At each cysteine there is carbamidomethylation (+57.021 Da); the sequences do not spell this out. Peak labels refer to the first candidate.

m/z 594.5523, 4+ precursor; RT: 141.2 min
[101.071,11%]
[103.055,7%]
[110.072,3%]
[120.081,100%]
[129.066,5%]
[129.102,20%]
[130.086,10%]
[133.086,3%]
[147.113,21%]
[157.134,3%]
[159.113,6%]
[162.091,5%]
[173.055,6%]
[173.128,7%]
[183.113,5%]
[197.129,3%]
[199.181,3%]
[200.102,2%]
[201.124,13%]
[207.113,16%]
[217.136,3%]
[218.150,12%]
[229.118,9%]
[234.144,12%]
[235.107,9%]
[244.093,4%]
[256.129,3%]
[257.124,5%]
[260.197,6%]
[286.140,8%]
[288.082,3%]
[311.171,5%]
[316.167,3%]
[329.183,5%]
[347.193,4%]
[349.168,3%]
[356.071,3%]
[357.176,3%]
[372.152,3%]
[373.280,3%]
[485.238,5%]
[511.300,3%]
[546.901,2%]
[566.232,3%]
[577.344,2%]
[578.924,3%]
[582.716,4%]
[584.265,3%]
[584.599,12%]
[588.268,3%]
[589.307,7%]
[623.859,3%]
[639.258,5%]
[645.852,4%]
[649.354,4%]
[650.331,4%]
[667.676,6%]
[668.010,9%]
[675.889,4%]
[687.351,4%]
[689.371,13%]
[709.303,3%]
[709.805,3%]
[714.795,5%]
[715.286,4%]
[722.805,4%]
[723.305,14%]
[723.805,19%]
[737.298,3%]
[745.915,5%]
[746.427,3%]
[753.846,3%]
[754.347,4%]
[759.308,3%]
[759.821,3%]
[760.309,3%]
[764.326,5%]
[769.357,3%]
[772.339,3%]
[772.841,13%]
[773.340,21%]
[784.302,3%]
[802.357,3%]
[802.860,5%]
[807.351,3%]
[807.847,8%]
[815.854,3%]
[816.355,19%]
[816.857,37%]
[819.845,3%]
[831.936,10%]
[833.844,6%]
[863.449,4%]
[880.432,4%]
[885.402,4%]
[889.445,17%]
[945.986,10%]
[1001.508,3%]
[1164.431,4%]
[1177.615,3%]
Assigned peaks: 147.113 y1 | 234.144 y2 | 349.168 y3 | 649.354 y6 | 863.449 y8 | 1177.615 y11 | 589.307 y11(2+) | 645.852 y12(2+) | 689.371 y13(2+) | 745.915 y14(2+) | 831.936 y16(2+) | 889.445 y17(2+) | 945.986 y18(2+) | 229.118 b2 | 286.140 b3 | 357.176 b4 | 485.238 b5 | 885.402 b9 | 129.102 y1-H2O | 130.086 y1-NH3 | 880.432 y17-H2O(2+) | 1001.508 y19-NH3(2+) | 201.124 a2 | 329.183 a4 | 244.093 int. DGA | 257.124 int. GAQ | 288.082 int. DGD | 372.152 int. DGAQ | 101.071 Q immonium
Top hit: LDGAQLDGDLSLADKDVTAKDSK
Estimated probability: 99%
Modified residues: none
Elemental formula: C99H167N27O40
Calculated monoisotopic mass: 2374.1864 Da
Explained intensity: 31%
Bonds covered: 15 of 22
Species: Homo sapiens
Measured neutral mass: 2374.180 Da

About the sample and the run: The sample comes from Homo sapiens. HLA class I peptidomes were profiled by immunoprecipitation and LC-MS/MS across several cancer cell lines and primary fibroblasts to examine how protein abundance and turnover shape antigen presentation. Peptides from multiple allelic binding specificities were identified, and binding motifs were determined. Experimental condition: strain: HCC1143; material: cells; extract: HLA class I bound peptides (immunoprecipitation); method: Q Exactive. Fragmentation = HCD.